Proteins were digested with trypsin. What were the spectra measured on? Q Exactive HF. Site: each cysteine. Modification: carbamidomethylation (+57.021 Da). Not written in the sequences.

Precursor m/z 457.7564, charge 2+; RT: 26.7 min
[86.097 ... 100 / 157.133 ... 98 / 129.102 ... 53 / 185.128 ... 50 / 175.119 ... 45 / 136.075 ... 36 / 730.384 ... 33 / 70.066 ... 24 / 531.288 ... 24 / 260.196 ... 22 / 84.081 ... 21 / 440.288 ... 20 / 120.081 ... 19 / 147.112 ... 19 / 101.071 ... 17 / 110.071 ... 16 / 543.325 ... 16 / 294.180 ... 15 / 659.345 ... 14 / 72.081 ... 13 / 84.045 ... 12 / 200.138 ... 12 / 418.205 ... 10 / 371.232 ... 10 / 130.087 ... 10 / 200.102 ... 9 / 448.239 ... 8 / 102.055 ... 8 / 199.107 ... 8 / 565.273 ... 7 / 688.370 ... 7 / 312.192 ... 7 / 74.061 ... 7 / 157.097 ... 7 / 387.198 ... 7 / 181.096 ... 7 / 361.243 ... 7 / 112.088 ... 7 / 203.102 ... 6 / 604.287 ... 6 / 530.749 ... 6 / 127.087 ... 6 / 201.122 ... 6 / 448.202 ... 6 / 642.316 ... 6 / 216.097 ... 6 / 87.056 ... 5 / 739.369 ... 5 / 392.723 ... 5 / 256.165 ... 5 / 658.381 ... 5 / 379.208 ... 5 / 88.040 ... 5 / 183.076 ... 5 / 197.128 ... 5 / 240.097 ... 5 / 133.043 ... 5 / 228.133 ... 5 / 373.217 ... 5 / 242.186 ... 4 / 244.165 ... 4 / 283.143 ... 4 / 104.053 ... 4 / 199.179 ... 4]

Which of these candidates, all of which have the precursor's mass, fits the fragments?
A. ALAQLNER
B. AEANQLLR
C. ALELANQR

Best fit: A

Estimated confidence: 99%
Fragment matches: 175.119 [y1+], 418.205 [y3+], 531.288 [y4+], 659.345 [y5+], 730.384 [y6+], 185.128 [b2+], 256.165 [b3+], 642.316 [y5-NH3+], 157.133 [a2+], 200.102 [internal-AQ], 200.138 [internal-LN-CO], 228.133 [internal-LN], 84.045 [E-H2O immonium], 86.097 [L/I immonium], 87.056 [N immonium], 101.071 [Q immonium], 102.055 [E immonium], 112.088 [R-NH3 immonium]